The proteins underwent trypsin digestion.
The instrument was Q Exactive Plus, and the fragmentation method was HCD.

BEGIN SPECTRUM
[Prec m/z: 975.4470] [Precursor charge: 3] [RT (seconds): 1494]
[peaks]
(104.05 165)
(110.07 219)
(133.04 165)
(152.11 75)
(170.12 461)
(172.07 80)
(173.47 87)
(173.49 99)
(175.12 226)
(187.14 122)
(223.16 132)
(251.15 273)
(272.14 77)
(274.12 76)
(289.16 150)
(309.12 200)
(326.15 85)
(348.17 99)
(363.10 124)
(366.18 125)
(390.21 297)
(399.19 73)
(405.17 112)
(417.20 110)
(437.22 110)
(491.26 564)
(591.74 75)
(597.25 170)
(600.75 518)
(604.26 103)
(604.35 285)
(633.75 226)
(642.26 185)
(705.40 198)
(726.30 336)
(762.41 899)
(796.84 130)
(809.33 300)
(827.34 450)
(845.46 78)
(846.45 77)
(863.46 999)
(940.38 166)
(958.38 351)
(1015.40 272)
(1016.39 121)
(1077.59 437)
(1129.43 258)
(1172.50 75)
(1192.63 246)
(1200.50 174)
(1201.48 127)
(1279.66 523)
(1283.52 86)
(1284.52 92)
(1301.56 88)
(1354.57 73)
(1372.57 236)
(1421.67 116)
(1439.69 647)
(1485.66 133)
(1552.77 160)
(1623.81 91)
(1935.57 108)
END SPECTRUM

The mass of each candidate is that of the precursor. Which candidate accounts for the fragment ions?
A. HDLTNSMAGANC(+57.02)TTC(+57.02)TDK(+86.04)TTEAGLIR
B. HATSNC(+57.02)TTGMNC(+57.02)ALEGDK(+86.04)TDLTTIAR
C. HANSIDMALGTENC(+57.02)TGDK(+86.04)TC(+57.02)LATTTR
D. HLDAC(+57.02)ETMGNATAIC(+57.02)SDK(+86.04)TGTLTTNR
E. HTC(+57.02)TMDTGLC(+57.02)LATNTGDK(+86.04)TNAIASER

The answer is D. Count of matched b and y ions: 2 for A, 1 for B, 1 for C, 25 for D and 1 for E.

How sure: 0.90
Annotation:
Imm-M: 104.05
Imm-H: 110.07
Imm-C(cam): 133.04
internal-GN: 172.07
y_1: 175.12
a_2: 223.16
b_2: 251.15
y_2-NH3: 272.14
internal-IC(+57.02): 274.12
y_2: 289.16
b_3-H2O: 348.17
internal-C(+57.02)SD: 363.10
b_3: 366.18
y_3: 390.21
internal-SDK(+86.04)-H2O: 399.19
b_7-H2O(2+): 405.17
internal-SDK(+86.04): 417.20
b_4: 437.22
y_4: 491.26
b_11-H2O(2+): 591.74
b_5: 597.25
b_11(2+): 600.75
b_12-H2O(2+): 642.26
y_6: 705.40
b_6: 726.30
y_7: 762.41
b_7-H2O: 809.33
b_7: 827.34
y_8-H2O: 845.46
y_8: 863.46
b_8-H2O: 940.38
b_8: 958.38
b_9: 1015.40
y_9: 1077.59
b_10: 1129.43
y_10: 1192.63
y_11: 1279.66
b_12-H2O: 1283.52
b_12-NH3: 1284.52
b_13-H2O: 1354.57
b_13: 1372.57
y_12-H2O: 1421.67
y_12: 1439.69
b_14: 1485.66
y_13: 1552.77
y_14: 1623.81